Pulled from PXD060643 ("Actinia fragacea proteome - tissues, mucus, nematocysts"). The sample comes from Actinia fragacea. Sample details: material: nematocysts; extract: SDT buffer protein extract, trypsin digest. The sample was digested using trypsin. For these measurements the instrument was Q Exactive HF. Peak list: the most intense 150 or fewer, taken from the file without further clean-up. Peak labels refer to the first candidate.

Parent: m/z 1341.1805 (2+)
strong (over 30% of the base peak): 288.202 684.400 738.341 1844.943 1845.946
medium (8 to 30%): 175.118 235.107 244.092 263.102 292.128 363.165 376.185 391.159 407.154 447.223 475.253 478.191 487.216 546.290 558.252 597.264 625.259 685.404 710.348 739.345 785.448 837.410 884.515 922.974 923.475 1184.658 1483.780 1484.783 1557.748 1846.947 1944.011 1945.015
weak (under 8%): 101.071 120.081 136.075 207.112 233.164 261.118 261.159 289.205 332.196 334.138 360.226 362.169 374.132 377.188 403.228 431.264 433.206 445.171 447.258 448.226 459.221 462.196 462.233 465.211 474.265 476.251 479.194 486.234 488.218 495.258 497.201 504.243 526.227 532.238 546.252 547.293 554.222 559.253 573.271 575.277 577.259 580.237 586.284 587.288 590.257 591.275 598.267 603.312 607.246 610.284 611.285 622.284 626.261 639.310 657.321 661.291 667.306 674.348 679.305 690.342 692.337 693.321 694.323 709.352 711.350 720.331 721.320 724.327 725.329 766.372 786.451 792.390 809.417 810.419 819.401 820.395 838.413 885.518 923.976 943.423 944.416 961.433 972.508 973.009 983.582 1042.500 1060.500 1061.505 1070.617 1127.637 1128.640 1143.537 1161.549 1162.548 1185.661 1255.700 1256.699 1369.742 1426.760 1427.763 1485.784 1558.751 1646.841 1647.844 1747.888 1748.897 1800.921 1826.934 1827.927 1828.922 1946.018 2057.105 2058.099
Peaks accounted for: y1 = 175.118, y2 = 288.202, y3 = 403.228, y4 = 474.265, y6 = 684.400, y7 = 785.448, y8 = 884.515, y9 = 983.582, y10 = 1070.617, y11 = 1127.637, y12 = 1184.658, y13 = 1255.700, y14 = 1369.742, y15 = 1426.760, y16 = 1483.780, y17 = 1646.841, y18 = 1747.888, y19 = 1844.943, y19++ = 922.974, y20 = 1944.011, y20++ = 972.508, y21 = 2057.105, b2 = 235.107, b3 = 363.165, b4 = 478.191, b5 = 625.259, b6 = 738.341, b7 = 837.410, y19-H2O = 1826.934, y19-NH3 = 1827.927, b5-H2O = 607.246, b6-H2O = 720.331, b6-NH3 = 721.320, b7-H2O = 819.401, a2 = 207.112, a5 = 597.264, a6 = 710.348, a7 = 809.417, int(FL-CO) = 233.164, int(QD) = 244.092, int(FL) = 261.159, int(DF) = 263.102, int(YQ) = 292.128, int(FLV) = 360.226, int(PTY) = 362.169, int(DFL) = 376.185, int(QDF) = 391.159, int(YQD) = 407.154, int(DFLV) = 475.253, int(QDFL) = 504.243, int(YQDF) = 554.222, int(PTYGGN) = 590.257, imm Q = 101.071, imm F = 120.081, imm Y = 136.075, y2 iso1 = 289.205, int(DFL) iso1 = 377.188, int(DFLV) iso1 = 476.251, b4 iso1 = 479.194, a5 iso1 = 598.267, b5 iso1 = 626.261, y6 iso1 = 685.404, a6 iso1 = 711.350, b6 iso1 = 739.345, y7 iso1 = 786.451, a7 iso1 = 810.419, b7 iso1 = 838.413, y8 iso1 = 885.518, y19++ iso1 = 923.475, y19++ iso2 = 923.976, y20++ iso1 = 973.009, y11 iso1 = 1128.640, y12 iso1 = 1185.661, y13 iso1 = 1256.699, y15 iso1 = 1427.763, y16 iso1 = 1484.783, y16 iso2 = 1485.784, y17 iso1 = 1647.844, y18 iso1 = 1748.897, y19-NH3 iso1 = 1828.922, y19 iso1 = 1845.946, y19 iso2 = 1846.947, y20 iso1 = 1945.015, y20 iso2 = 1946.018, y21 iso1 = 2058.099
Likeliest peptide: AYQDFLVPTYGGNAGGSVVTPIADIR
Confidence in the match: 0.99
Mods: none; Mass error: -1.2 ppm; Explained intensity: 78%